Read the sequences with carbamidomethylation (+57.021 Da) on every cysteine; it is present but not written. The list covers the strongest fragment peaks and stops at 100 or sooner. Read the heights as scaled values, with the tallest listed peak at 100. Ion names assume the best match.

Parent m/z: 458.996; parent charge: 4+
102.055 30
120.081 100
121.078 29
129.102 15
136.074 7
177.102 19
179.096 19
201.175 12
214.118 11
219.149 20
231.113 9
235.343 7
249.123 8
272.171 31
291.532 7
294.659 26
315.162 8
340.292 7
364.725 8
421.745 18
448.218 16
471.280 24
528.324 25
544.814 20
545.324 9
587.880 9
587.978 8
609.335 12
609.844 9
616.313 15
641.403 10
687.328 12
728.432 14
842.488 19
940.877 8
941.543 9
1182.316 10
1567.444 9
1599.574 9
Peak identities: 120.081 = F immonium, 272.171 = y2, 102.055 = E immonium, 528.324 = y4, 471.280 = y8++, 544.814 = y9++, 842.488 = y7, 177.102 = a2, 421.745 = y7++, 448.218 = b4, 616.313 = b6, 609.335 = y10++, 214.118 = int. VN, 641.403 = y5, 941.543 = y8, 364.725 = y6++
Matches:
1. GFKDPAEFVNSIQKPR (confidence 0.99)
Modifications: none | Formula: C83H129N23O24 | Share of listed intensity explained: 58% | Bond coverage: 9 of 15 | Protein match: 6-phosphogluconate dehydrogenase, decarboxylating (LOC112289741, A9U2X9) | Position in protein: 59-74 | Protein's organism: Physcomitrium patens

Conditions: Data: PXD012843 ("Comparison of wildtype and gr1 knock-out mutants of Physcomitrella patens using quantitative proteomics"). The sample was taken from Physcomitrium patens. Sample conditions: material: protonema; treatment: high light; time: 1 h; mixed genotypes: wild type background (plastid roGFP2 sensor line) and gr1 knockout. Proteins were subjected to digestion with trypsin. Mass spectrometer: Q Exactive. Fragmentation method: HCD.